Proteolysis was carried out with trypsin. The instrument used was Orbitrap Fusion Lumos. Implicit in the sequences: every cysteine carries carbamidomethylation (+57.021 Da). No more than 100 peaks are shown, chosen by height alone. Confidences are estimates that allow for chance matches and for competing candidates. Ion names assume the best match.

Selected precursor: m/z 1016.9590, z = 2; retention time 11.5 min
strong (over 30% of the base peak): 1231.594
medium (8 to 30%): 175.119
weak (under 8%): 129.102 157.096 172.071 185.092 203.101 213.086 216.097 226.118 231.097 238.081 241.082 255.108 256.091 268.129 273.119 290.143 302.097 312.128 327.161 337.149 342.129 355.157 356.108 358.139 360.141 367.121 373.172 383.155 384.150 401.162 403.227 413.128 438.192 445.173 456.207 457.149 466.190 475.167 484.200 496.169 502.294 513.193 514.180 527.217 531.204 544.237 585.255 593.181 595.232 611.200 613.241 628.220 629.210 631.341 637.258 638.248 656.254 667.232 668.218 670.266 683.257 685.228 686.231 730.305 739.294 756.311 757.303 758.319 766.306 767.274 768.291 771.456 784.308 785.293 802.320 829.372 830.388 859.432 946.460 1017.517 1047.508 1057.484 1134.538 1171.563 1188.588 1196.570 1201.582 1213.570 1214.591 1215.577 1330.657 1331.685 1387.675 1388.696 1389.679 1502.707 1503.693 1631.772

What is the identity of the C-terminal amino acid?
Arginine (R).

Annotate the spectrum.
y1 at 175.12, y2 at 290.14, y3 at 403.23, y4 at 502.29, y5 at 631.34, y7 at 859.43, y8 at 946.46, y9 at 1047.51, y10 at 1134.54, y11 at 1231.59, y12 at 1330.66, y13 at 1387.68, y14 at 1502.71, b2 at 172.07, b3 at 273.12, b5 at 531.20, b8 at 802.32, y11-H2O at 1213.57, b3-H2O at 255.11, b3-NH3 at 256.09, b4-H2O at 384.15, b5-H2O at 513.19, b5-NH3 at 514.18, b6-H2O at 628.22, b7-NH3 at 686.23, b8-H2O at 784.31, b8-NH3 at 785.29, internal GV-CO at 129.10, internal GV at 157.10, internal PS at 185.09, internal TE-CO at 203.10, internal TE-H2O at 213.09, internal NT at 216.10, internal TE at 231.10, internal EDG at 302.10, internal TEE-H2O at 342.13, internal PME at 358.14, internal TEE at 360.14, internal PSTS at 373.17, internal EDGV at 401.16, internal SPME at 445.17, internal TEED at 475.17

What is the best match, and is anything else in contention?
GNTEEDGVPSTSPMEVLDR
Probability correct: 99%

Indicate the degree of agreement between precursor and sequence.
From the calculated m/z, 1016.9600, an error of -1.0 ppm follows.